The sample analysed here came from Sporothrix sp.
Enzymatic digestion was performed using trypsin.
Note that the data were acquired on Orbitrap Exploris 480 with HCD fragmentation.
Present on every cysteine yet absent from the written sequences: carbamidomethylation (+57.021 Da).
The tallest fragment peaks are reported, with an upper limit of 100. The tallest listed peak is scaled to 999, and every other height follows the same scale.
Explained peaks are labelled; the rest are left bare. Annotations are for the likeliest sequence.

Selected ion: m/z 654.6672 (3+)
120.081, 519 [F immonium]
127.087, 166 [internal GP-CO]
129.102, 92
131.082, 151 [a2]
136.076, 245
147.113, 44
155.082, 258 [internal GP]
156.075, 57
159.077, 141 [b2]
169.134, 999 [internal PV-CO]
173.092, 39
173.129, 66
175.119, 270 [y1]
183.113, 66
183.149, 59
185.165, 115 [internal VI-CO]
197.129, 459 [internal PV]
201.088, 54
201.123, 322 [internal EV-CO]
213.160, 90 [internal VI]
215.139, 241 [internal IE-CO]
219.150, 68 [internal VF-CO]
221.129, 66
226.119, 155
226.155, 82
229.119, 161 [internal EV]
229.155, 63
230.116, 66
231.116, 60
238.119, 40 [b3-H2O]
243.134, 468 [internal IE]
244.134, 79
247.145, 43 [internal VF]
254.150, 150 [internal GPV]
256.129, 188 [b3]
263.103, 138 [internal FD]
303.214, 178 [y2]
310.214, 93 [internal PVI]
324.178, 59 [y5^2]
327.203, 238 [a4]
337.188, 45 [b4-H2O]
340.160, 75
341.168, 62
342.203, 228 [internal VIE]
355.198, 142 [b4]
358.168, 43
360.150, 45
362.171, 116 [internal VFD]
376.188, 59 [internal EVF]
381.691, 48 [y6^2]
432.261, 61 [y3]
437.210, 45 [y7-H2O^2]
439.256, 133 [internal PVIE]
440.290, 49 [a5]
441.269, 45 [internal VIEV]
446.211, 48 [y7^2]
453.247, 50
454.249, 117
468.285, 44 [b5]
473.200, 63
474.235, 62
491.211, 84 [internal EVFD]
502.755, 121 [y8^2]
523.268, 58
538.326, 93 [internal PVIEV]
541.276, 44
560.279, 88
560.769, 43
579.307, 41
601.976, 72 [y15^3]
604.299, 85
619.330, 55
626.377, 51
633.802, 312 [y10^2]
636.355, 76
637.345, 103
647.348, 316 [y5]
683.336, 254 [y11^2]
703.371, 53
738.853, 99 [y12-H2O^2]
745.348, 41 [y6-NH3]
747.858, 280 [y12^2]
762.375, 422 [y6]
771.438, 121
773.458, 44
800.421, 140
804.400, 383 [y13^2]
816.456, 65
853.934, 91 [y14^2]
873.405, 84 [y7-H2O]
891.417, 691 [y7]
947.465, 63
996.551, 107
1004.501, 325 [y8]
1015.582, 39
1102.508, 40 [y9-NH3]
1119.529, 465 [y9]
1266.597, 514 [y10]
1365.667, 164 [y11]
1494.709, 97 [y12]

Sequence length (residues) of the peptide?
The peptide has 17 residues.

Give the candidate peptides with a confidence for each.
TGPVIEVFDIEDSQEKR
Estimated confidence: 99%